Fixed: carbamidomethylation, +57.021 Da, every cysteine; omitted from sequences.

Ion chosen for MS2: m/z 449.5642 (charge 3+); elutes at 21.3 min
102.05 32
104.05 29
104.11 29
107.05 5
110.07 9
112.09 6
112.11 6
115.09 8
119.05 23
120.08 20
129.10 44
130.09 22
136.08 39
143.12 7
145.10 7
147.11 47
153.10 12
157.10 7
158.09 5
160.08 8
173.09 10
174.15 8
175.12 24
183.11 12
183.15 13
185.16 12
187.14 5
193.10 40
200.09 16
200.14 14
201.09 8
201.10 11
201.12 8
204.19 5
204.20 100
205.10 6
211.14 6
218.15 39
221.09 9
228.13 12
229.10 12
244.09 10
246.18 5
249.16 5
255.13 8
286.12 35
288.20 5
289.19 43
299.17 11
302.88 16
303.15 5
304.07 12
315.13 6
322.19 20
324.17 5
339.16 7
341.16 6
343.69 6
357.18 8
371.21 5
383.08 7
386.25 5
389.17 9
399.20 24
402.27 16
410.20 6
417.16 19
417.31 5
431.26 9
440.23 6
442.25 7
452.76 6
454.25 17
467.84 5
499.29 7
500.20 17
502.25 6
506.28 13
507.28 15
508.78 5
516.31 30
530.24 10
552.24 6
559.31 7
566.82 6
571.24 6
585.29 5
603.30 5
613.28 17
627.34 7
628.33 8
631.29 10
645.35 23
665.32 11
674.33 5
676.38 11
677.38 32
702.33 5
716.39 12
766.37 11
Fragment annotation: 102.05 E immonium, 104.05 M immonium, 129.10 y1-H2O, 130.09 y1-NH3, 145.10 y3++, 147.11 y1, 183.15 a2, 200.14 y2-H2O, 201.12 y2-NH3, 211.14 b2, 218.15 y2, 286.12 internal-PMG, 289.19 y3, 299.17 internal-NLA, 315.13 internal-AEN, 324.17 b3-H2O, 339.16 internal-ENL-H2O, 357.18 internal-ENL, 371.21 a4, 399.20 b4, 402.27 y4, 417.16 internal-PMGM, 499.29 y5-NH3, 502.25 a5, 516.31 y5, 530.24 b5, 603.30 a6, 613.28 b6-H2O, 627.34 y6-H2O, 628.33 y6-NH3, 631.29 b6, 645.35 y6, 674.33 a7, 702.33 b7, 716.39 y7
Peptide candidates: {"LPMGMTAENLAAK": 0.99}
Theoretical neutral mass: 1345.6734 Da; Error: -1.9 ppm; Bond coverage: 10 of 12; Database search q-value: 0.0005

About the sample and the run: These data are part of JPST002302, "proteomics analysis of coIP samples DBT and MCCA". The sample was taken from Mus musculus. Co-immunoprecipitation proteomics from mouse hearts to examine interaction partners of BCKDH complex component DBT and of MCCA in wild type versus mitolnc-deficient mice. Specific antibody pull-downs are compared with IgG control pull-downs, with three biological replicates per group, each analysed as several runs. Experimental condition: genotype: wild type; treatment: anti-DBT antibody pull-down. Digestion protease: trypsin. Fragmentation was carried out by HCD, with Q Exactive as the instrument.